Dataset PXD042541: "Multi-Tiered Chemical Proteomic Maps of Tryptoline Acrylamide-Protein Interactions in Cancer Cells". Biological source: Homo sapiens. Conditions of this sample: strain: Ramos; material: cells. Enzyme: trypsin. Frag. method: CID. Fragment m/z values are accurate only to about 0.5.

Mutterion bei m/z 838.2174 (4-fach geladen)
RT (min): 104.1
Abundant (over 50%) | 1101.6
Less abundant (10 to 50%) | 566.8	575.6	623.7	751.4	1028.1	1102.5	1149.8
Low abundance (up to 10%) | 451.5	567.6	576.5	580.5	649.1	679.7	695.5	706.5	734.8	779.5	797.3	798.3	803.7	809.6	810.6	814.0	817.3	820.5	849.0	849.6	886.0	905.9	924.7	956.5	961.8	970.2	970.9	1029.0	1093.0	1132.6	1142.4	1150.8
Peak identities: y_1 451.5, y_7++ 575.6, y_2 580.5, b_6++ 623.7, y_8++ 649.1, y_3 695.5, y_9++ 706.5, b_9++ 751.4, y_4 810.6, b_12++ or b_3 905.9, y_5 924.7, b_13++ 970.2, b_14++ 1028.1, b_15++ 1101.6, y_7 or b_16++ 1149.8
Possible identities:
1) [TMTpro]-K[TMTpro]APLNIPGTPVLEDFPQNDDEK[TMTpro] (99%)
Modified residues: a TMTpro tag on the N-terminus, a TMTpro tag on K1 and a TMTpro tag on K22
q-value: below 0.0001
Protein's organism: Homo sapiens